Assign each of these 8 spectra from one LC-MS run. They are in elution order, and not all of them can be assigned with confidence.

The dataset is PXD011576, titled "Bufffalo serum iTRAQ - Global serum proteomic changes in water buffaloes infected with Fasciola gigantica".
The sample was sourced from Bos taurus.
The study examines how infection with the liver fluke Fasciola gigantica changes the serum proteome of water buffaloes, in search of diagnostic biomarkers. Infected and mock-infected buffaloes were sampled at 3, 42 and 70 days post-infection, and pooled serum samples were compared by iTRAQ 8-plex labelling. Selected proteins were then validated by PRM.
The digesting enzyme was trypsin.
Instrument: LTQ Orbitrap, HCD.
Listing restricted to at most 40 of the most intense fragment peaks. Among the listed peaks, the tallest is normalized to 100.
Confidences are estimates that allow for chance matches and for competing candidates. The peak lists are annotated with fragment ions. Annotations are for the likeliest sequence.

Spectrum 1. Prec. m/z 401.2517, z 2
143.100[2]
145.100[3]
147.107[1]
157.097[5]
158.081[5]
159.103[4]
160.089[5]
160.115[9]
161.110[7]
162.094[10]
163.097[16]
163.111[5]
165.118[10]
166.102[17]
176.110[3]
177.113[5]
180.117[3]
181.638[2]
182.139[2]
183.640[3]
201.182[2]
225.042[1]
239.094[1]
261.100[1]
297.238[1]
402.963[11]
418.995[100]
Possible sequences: no confident match

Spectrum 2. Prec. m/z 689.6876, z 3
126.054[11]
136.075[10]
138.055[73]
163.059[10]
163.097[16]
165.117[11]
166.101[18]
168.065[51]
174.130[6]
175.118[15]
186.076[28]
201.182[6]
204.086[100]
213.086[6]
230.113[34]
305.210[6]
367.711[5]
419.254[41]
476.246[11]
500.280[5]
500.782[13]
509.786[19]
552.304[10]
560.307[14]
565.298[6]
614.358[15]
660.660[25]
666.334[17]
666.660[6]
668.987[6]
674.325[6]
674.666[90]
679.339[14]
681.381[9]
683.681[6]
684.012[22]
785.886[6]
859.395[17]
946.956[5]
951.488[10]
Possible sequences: not identified

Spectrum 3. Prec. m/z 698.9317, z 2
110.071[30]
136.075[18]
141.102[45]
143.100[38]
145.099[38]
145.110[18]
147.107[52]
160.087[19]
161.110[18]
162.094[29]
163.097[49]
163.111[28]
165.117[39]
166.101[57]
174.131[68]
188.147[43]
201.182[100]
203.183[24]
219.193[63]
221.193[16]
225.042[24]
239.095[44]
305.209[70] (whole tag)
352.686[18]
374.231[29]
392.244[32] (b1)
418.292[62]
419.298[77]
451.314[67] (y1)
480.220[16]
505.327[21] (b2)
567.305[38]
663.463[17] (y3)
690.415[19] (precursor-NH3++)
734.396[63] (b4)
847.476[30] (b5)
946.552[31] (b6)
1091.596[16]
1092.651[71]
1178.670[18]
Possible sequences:
1. [+304.2054]-SINDLVK[+304.2054] (0.30)
2. [+304.2054]-SLNDLVK[+304.2054] (0.30)
3. something else (0.40)

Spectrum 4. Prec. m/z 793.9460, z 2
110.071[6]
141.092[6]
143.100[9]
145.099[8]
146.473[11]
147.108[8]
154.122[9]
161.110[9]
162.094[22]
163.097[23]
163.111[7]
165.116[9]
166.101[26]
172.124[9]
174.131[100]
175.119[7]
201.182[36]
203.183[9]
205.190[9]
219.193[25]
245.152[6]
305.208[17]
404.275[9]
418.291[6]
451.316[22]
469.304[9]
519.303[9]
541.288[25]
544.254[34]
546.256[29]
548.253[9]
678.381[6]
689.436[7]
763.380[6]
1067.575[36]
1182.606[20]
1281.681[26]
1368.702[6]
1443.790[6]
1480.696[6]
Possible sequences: unassigned

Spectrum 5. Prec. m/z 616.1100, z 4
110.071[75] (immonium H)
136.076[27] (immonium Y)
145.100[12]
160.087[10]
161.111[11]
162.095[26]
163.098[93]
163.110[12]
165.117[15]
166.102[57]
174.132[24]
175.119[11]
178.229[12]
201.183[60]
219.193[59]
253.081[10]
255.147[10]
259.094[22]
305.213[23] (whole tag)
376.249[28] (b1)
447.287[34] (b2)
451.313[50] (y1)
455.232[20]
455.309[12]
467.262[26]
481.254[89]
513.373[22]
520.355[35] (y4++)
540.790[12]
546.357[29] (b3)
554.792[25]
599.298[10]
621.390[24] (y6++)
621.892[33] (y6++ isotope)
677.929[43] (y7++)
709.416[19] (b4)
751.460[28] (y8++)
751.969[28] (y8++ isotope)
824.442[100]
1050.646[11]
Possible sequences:
1. [+304.2054]-AAVYNHFISDGVK[+304.2054]K[+304.2054] (0.98)
Monoisotopic mass: 2460.4257 Da

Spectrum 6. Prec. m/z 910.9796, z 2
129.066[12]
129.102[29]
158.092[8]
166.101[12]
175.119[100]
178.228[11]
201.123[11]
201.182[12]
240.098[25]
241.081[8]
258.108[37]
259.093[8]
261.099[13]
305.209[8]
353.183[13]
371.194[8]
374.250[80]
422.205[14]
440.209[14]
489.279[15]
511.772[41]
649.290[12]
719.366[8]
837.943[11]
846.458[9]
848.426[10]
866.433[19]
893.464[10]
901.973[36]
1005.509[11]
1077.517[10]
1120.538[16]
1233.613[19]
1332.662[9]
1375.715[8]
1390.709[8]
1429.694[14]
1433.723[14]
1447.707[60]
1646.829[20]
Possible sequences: none found

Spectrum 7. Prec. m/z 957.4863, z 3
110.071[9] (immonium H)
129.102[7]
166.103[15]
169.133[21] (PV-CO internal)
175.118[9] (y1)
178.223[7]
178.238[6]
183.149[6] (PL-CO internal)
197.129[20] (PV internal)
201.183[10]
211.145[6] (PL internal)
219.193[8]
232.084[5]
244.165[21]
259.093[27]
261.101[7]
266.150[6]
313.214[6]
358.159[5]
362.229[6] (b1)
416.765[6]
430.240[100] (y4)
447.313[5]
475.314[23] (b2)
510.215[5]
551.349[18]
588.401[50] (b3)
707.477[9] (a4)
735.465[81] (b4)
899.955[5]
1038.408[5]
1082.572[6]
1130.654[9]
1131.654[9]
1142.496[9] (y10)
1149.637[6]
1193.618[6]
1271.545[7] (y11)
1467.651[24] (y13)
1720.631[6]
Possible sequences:
1. [+304.2054]-GLLFPVC[+58.0055]TPLPVEGELC[+58.0055]HDPASR (0.90)

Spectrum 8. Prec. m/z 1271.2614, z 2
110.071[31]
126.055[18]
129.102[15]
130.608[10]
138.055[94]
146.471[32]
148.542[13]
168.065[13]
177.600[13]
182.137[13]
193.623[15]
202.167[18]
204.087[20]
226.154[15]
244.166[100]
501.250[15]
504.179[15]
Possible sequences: no confident match